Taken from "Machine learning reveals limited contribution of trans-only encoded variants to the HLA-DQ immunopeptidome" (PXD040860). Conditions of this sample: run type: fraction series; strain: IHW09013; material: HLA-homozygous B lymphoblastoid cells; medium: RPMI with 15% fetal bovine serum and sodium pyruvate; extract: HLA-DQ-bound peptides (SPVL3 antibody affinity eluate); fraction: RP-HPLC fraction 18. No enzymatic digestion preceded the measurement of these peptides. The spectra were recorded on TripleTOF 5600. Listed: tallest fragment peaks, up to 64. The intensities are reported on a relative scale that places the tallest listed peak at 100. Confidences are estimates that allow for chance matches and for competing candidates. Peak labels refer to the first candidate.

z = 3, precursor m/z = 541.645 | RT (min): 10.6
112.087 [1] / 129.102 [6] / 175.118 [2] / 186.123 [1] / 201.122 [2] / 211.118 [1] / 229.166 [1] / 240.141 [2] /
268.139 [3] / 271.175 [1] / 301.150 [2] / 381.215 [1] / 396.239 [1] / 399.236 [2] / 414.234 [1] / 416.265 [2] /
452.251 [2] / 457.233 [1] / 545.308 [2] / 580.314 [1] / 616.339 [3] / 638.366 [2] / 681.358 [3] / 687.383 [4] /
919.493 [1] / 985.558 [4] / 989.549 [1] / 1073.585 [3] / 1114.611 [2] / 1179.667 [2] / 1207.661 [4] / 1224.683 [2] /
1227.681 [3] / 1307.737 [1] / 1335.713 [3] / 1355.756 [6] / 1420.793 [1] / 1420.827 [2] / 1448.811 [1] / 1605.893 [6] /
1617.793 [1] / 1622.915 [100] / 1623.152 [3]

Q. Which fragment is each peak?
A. 1622.92 is prec | 1355.76 is y12 | 1207.66 is b11 | 687.38 is y6 | 985.56 is y9 | 268.14 is b2 | 1335.71 is b12 | 1227.68 is y11 | 616.34 is y5 | 638.37 is b5 | 175.12 is y1 | 240.14 is a2 | 399.24 is y3-NH3 | 1114.61 is y10 | 416.27 is y3 | 1179.67 is a11 | 545.31 is y4 | 989.55 is b9-H2O | 1448.81 is b13 | 1420.79 is a13 | 919.49 is b8-NH3 | 1307.74 is a12 | 271.18 is y2-NH3 | 112.09 is imm. R-NH3 | 396.24 is b3

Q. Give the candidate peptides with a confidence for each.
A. [-17.0265]-QRKLEAARAAEQLR
Est. probability: 99%

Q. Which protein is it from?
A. HLA class I histocompatibility antigen, C alpha chain (HLA-C, P10321), residues 168 to 181.

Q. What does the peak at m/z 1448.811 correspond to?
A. m/z 1448.811 corresponds to b13, i.e. the first 13 residues (QRKLEAARAAEQL), charge 1+.